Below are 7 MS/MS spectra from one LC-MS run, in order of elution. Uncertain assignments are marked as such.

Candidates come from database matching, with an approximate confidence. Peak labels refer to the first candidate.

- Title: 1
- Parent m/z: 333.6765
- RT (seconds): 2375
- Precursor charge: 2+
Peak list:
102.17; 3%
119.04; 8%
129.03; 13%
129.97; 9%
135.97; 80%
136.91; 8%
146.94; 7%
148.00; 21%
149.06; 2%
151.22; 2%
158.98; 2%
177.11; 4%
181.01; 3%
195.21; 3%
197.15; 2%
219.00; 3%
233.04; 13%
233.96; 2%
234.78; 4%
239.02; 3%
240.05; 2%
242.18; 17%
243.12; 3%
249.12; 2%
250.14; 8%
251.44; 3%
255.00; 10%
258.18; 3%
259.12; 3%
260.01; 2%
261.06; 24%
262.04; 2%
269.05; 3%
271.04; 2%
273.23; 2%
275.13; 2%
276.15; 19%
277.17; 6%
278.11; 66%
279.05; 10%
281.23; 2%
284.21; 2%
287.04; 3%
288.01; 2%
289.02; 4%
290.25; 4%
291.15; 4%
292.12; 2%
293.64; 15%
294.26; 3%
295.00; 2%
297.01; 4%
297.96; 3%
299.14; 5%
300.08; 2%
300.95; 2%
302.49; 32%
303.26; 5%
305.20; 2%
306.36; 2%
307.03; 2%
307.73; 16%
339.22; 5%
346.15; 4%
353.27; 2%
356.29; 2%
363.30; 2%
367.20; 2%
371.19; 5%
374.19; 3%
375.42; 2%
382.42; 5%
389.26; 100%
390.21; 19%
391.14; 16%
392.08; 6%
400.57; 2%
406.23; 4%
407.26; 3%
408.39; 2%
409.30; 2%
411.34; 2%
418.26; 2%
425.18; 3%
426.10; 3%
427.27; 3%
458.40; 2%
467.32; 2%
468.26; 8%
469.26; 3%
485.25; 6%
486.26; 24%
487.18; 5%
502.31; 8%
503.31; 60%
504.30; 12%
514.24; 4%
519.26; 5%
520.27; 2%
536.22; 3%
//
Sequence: not identified
Precursor neutral mass: 665.338 Da

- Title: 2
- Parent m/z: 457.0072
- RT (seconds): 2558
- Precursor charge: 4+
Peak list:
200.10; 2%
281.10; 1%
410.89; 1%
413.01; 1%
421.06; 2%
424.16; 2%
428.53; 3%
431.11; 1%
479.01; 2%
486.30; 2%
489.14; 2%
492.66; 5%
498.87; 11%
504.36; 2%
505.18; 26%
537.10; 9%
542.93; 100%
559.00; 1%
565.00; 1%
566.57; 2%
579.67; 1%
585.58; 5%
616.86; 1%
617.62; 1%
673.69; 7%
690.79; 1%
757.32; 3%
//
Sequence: no peptide assigned
Precursor neutral mass: 1824.000 Da

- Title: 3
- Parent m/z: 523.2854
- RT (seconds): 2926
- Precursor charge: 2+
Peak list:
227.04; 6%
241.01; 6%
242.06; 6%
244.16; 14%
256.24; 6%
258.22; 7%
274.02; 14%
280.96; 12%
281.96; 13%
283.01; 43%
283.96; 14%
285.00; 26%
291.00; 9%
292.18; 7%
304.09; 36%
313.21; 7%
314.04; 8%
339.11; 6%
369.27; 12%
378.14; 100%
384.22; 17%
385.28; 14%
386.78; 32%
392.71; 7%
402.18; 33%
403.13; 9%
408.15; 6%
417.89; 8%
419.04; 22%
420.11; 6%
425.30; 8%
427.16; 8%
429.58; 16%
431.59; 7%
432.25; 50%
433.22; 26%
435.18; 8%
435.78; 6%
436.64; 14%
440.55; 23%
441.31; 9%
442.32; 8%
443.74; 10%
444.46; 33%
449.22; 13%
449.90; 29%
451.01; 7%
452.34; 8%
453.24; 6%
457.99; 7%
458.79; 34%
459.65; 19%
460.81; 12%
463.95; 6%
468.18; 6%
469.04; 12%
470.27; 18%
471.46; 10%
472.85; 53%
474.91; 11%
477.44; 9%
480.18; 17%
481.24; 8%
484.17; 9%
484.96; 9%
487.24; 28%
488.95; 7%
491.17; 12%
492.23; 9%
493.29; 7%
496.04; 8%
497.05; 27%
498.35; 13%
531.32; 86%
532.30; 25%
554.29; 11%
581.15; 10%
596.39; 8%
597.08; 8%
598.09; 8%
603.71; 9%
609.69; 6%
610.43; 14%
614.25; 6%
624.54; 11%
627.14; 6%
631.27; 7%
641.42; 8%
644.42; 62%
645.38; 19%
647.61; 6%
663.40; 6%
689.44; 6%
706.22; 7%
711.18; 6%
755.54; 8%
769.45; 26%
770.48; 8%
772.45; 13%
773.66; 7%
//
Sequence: unidentified
Precursor neutral mass: 1044.556 Da

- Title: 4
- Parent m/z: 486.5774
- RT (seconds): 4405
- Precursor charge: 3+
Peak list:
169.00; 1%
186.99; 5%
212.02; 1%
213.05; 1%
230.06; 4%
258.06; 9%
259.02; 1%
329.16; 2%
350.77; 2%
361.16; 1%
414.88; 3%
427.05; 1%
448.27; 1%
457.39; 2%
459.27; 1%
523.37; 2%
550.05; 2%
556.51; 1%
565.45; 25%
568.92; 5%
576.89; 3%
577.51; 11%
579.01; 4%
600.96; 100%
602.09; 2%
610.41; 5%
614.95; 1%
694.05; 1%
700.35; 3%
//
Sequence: unidentified
Precursor neutral mass: 1456.710 Da

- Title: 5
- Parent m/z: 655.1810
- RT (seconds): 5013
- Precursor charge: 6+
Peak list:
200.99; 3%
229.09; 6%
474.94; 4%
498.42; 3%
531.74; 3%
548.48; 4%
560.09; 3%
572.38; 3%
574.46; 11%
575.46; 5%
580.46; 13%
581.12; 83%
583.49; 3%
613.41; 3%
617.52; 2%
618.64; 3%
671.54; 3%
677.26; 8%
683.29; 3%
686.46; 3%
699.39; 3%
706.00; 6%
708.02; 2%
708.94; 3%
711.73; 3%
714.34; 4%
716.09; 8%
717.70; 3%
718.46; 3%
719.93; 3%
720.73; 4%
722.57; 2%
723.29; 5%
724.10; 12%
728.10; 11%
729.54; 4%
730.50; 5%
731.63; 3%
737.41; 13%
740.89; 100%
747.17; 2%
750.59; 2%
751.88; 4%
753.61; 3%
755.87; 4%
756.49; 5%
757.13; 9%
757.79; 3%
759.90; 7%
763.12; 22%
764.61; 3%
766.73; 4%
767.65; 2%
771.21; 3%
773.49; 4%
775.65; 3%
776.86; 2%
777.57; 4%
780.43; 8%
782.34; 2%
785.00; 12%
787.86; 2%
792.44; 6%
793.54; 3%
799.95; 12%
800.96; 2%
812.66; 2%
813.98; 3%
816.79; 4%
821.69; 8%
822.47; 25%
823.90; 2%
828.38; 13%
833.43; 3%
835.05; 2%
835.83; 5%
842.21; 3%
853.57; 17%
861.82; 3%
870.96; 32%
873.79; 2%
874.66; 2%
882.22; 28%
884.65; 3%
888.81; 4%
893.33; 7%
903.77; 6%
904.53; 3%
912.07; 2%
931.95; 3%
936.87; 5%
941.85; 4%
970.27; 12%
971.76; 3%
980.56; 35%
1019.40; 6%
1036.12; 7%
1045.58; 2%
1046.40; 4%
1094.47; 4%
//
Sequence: unidentified
Precursor neutral mass: 3925.042 Da

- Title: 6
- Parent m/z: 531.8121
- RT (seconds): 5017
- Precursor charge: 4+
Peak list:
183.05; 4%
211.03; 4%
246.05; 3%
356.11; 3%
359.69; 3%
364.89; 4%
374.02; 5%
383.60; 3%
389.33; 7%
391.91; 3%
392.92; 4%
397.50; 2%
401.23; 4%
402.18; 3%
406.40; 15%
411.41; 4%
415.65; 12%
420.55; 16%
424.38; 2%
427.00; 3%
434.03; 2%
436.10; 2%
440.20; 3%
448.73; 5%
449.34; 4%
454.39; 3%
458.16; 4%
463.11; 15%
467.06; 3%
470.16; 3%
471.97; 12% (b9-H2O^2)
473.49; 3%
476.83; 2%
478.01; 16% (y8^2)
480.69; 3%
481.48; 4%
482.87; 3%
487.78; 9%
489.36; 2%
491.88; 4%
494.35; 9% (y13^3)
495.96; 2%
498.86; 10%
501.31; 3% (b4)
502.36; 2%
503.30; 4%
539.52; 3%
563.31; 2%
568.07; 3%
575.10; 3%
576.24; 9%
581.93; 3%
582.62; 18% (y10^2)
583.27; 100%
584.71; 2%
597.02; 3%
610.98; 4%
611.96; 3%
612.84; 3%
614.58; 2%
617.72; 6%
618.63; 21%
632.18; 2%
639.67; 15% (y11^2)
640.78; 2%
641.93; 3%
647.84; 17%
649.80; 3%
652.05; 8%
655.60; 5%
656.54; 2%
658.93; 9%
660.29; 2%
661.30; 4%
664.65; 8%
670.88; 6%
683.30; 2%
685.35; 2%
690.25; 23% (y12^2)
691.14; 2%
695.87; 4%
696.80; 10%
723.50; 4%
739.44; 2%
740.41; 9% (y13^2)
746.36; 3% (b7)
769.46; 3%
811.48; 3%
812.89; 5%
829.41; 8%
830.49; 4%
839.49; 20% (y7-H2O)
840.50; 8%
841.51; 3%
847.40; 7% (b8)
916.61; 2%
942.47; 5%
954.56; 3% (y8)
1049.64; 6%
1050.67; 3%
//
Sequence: C[Carbamidomethyl]IKVSGTTLPLPKKQFPLP (confidence 99%)
Modifications: carbamidomethylation on C1
Calculated monoisotopic mass: 2123.2177 Da
Mass error: +0.8 ppm
Precursor neutral mass: 2123.219 Da
Order not fixed by the main ion series: C1-V4, S5-G6, P10-L11, P12-P19

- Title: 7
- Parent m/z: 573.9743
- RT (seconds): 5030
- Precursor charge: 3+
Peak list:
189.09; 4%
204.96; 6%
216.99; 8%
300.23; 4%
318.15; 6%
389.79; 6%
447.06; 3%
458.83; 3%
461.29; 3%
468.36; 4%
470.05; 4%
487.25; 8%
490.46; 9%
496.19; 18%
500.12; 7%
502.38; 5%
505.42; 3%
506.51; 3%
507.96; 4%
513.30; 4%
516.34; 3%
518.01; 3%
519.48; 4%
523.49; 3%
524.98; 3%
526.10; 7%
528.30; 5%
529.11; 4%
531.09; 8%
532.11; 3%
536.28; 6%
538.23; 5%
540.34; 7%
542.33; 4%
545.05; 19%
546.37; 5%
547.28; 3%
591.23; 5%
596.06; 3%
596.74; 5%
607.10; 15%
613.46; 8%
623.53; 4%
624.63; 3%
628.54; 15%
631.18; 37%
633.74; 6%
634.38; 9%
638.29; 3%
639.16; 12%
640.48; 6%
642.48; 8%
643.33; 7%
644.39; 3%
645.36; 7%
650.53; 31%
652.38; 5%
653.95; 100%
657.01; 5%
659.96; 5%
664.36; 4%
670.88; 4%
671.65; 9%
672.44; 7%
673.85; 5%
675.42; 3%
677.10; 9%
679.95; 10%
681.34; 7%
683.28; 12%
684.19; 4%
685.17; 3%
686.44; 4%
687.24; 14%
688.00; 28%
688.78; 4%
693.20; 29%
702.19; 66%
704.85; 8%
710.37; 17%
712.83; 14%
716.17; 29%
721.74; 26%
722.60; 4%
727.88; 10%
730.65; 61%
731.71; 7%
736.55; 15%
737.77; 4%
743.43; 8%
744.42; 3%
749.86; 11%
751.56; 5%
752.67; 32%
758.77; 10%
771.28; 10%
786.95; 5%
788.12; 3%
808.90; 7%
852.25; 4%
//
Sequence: unassigned
Precursor neutral mass: 1718.901 Da

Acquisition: The sample was prepared from Schizosaccharomyces pombe OY26. Sample conditions: strain: oy26; material: whole cell lysate; extract: in-gel digest with GluC. The digesting enzyme was Glu-C. Mass spectrometer: LTQ Orbitrap Elite. Fragmentation method: CID. MS2 resolution: low (0.5 m/z tolerance).